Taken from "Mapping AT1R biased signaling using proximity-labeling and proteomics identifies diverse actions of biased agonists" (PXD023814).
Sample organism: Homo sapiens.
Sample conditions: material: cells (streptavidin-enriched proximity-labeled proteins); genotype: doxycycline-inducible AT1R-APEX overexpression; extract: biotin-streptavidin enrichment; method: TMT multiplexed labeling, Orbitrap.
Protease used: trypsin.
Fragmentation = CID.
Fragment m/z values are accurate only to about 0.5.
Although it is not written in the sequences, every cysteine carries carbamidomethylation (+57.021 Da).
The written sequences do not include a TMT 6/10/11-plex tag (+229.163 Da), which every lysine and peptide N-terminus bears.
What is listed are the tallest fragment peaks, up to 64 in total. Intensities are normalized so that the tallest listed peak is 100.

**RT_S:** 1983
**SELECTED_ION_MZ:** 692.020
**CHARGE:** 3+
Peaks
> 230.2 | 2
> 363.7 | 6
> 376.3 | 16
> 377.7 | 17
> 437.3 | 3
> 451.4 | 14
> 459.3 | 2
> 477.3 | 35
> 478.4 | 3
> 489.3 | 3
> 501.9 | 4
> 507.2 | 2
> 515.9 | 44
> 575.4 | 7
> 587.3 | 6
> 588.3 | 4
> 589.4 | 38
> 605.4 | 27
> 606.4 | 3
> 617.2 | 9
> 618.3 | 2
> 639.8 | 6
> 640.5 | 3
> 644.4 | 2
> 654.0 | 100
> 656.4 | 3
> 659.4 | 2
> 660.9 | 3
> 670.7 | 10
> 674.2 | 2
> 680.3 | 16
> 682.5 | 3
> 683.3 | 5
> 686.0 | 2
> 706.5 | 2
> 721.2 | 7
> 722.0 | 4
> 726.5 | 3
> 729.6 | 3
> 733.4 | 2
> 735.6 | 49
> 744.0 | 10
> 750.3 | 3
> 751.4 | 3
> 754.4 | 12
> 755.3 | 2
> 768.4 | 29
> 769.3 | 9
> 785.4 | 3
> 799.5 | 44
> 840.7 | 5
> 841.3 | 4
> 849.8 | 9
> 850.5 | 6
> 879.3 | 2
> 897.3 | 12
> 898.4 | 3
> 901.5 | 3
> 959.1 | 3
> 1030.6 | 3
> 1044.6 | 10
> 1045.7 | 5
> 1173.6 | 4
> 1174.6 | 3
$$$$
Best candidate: MQQHFEFEYQTK [99%]
Modifications: only the fixed ones
Molecular formula: C89[13C]8H142N20[15N]2O26S
Theoretical neutral mass: 2073.0395 Da
Cleavages seen: 10 of 11
Organism: Homo sapiens
Residues whose order the peaks leave open: M1-Q2
Interpreted peaks: 376.3: y1 +K, 477.3: y2 +T, 605.4: y3 +Q, 768.4: y4 +Y, 897.3: y5 +E, 1044.6: y6 +F, 1173.6: y7 +E, 660.9: y8²⁺ +F, 729.6: y9²⁺ +H, 489.3: b2 +MQ, 617.2: b3 +Q, 754.4: b4 +H, 377.7: b4²⁺, 901.5: b5 +F, 451.4: b5²⁺, 1030.6: b6 +E, 515.9: b6²⁺, 654.0: b8²⁺ +FE, 735.6: b9²⁺ +Y, 799.5: b10²⁺ +Q, 849.8: b11²⁺ +T, 459.3: y2-H2O, 589.4: b7²⁺ or a3, 478.4: y2 isotope, 606.4: y3 isotope, 618.3: b3 isotope, 755.3: b4 isotope, 769.3: y4 isotope, 898.4: y5 isotope, 1045.7: y6 isotope, 1174.6: y7 isotope